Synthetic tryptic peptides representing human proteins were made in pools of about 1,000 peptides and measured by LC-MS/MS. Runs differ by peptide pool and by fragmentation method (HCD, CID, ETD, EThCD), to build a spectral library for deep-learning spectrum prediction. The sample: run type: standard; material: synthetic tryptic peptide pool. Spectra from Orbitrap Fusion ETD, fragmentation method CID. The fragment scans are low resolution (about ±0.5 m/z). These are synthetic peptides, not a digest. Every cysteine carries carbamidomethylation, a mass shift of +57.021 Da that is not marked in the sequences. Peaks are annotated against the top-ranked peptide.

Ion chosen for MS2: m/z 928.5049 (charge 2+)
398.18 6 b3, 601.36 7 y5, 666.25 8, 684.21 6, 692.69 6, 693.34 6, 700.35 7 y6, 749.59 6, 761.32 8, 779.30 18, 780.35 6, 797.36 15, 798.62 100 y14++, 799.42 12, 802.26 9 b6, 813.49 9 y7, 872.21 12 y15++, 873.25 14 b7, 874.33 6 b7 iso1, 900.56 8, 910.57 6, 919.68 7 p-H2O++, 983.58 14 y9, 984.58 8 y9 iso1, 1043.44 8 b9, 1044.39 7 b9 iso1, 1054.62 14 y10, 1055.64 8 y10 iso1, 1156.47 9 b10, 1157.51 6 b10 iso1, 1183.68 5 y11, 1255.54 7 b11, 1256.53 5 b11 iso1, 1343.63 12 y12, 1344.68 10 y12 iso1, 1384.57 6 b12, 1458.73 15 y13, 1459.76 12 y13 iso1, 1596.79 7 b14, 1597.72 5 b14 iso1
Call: IFHDCEAGLLVELVLK
P(correct): 0.99
Modified residues: only the fixed ones
Chemical formula: C85H138N20O24S
Calculated mass: 1854.9914 Da
Precursor error: +2.1 ppm
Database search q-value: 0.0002
Neutral mass: 1854.995 Da